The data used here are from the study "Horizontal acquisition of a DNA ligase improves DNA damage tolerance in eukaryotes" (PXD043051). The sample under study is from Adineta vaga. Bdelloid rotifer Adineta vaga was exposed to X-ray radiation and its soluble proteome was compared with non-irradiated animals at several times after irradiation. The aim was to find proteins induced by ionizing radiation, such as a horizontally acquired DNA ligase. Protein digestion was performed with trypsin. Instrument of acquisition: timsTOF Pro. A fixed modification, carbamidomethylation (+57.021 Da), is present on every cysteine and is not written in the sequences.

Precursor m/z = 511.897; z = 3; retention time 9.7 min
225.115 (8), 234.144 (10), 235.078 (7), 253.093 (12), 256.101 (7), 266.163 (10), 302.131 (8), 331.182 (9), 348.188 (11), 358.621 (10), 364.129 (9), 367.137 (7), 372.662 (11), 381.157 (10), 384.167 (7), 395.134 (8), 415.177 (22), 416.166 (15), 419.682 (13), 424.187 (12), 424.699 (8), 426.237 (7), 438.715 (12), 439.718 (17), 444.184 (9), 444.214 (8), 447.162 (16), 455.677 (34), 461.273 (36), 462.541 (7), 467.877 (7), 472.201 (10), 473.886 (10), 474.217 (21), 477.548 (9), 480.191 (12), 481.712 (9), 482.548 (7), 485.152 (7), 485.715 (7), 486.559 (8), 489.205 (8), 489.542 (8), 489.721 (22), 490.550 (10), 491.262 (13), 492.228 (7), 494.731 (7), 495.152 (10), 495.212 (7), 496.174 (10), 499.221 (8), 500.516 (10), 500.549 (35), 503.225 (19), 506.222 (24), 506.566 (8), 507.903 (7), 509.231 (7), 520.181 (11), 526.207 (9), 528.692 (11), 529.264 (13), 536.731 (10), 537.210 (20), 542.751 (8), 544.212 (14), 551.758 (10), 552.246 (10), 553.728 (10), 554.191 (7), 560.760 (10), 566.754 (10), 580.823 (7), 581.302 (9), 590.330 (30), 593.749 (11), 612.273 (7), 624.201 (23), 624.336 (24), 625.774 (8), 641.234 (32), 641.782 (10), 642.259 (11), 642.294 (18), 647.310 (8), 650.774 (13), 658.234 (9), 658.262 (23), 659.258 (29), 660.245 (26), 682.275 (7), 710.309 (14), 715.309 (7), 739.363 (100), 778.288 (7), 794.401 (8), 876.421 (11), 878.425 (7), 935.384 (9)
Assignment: NHYNEHDYLNSK - firm, 99%
Matched intensity: 37%
Backbone bonds with an ion: 9 of 11
Neutral mass: 1532.669 Da
Residues the ladder does not order: N4-E5, S11-K12
Fragment matches:
  234.144 y2
  235.078 b2-NH3
  348.188 y3
  415.177 b3
  438.715 y7(2+)
  447.162 b7-NH3(2+)
  455.677 b7(2+)
  461.273 y4
  494.731 y8-NH3(2+)
  506.222 precursor-NH3(3+)
  528.692 b8-NH3(2+)
  537.210 b8(2+)
  544.212 int. HYNE
  593.749 b9(2+)
  624.336 y5
  641.234 b5-NH3
  641.782 y10(2+)
  642.259 b10-NH3(2+)
  650.774 b10(2+)
  658.262 b5
  710.309 y11(2+)
  739.363 y6
  778.288 b6-NH3
  876.421 y7